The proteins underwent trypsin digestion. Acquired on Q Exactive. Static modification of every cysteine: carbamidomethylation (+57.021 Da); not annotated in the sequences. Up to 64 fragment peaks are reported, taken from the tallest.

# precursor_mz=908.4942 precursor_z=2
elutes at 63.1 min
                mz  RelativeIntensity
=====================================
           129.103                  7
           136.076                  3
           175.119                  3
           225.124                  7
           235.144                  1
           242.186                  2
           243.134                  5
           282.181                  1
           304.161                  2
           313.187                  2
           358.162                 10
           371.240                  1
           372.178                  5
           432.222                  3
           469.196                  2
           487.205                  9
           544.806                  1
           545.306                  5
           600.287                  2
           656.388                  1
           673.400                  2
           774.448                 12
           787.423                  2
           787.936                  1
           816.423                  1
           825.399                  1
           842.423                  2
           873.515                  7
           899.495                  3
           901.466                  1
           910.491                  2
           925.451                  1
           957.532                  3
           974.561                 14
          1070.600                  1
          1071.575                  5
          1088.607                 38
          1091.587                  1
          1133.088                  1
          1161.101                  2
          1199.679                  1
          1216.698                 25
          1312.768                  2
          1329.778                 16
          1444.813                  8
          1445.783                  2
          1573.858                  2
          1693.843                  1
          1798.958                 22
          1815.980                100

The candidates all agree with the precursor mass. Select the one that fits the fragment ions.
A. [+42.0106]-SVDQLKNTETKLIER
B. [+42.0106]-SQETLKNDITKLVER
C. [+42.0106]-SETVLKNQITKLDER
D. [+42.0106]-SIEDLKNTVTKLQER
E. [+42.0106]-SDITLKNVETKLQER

Candidate D.

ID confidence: high, 99%
Ion assignments:
m/z 175.119: y1
m/z 225.124: b2-H2O
m/z 242.186: internal LK
m/z 243.134: b2
m/z 304.161: y2
m/z 358.162: internal IED
m/z 372.178: b3
m/z 432.222: y3
m/z 469.196: b4-H2O
m/z 487.205: b4
m/z 544.806: y9++
m/z 545.306: y4
m/z 600.287: b5
m/z 656.388: y11-H2O++
m/z 673.400: y5
m/z 774.448: y6
m/z 787.423: y13++
m/z 825.399: b7-NH3
m/z 842.423: b7
m/z 873.515: y7
m/z 899.495: precursor-H2O++
m/z 957.532: y8-NH3
m/z 974.561: y8
m/z 1070.600: y9-H2O
m/z 1071.575: y9-NH3
m/z 1088.607: y9
m/z 1199.679: y10-NH3
m/z 1216.698: y10
m/z 1312.768: y11-NH3
m/z 1329.778: y11
m/z 1444.813: y12
m/z 1573.858: y13
m/z 1815.980: precursor